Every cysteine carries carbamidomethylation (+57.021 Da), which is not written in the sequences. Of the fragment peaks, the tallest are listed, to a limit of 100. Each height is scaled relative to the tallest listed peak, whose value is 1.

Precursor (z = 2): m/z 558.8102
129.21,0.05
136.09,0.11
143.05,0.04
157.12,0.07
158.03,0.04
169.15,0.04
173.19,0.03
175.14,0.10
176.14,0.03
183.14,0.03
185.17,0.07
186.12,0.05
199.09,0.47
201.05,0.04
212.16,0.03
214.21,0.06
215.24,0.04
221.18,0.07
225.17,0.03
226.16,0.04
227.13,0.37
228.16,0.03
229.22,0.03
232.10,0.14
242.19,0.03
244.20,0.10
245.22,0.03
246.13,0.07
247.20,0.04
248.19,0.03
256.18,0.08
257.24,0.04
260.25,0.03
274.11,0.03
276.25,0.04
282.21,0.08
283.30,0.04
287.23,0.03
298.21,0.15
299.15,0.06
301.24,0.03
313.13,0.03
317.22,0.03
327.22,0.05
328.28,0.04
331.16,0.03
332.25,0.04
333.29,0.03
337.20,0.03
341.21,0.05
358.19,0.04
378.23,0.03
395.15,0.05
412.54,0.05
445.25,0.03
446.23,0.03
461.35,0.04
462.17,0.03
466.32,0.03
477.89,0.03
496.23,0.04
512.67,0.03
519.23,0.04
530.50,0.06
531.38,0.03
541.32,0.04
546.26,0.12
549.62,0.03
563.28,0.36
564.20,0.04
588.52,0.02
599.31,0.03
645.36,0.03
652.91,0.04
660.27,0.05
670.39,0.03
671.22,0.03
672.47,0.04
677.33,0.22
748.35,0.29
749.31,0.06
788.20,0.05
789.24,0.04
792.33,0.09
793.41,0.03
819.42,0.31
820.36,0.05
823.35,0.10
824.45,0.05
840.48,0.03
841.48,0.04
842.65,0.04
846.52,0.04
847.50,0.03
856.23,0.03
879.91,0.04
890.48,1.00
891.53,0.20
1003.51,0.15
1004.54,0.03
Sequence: ILAAANPAYGR - very high, 99%
Calculated monoisotopic mass: 1115.6087 Da
Precursor error: -2.6 ppm
Explained intensity: 60%
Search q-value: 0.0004
Measured neutral mass: 1115.606 Da
Cleavage: one end was not made by the enzyme
Residues whose order the peaks leave open: none
Peak labels:
| m/z | ion |
|---|---|
| 136.09 | immonium Y |
| 157.12 | y1-H2O |
| 175.14 | y1 |
| 199.09 | a2 |
| 227.13 | b2 |
| 232.10 | y2 |
| 282.21 | y5(2+) |
| 298.21 | b3 |
| 341.21 | a4 |
| 395.15 | y3 |
| 466.32 | y4 |
| 546.26 | y5-NH3 |
| 563.28 | y5 |
| 564.20 | y5+i |
| 660.27 | y6-NH3 |
| 677.33 | y6 |
| 748.35 | y7 |
| 749.31 | y7+i |
| 819.42 | y8 |
| 820.36 | y8+i |
| 890.48 | y9 |
| 891.53 | y9+i |
| 1003.51 | y10 |
| 1004.54 | y10+i |

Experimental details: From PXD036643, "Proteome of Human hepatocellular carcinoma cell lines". Organism of origin: Homo sapiens. Conditions of this sample: run type: fraction series; strain: HCCLM3; material: cultured cells; health: hepatocellular carcinoma; medium: DMEM with 10% fetal bovine serum; extract: whole-cell lysate tryptic peptides, high-pH reversed-phase fractionated; fraction: 5. The proteins had been digested by trypsin. Setup: Q Exactive HF, HCD. Fragment tolerance: 0.5 m/z.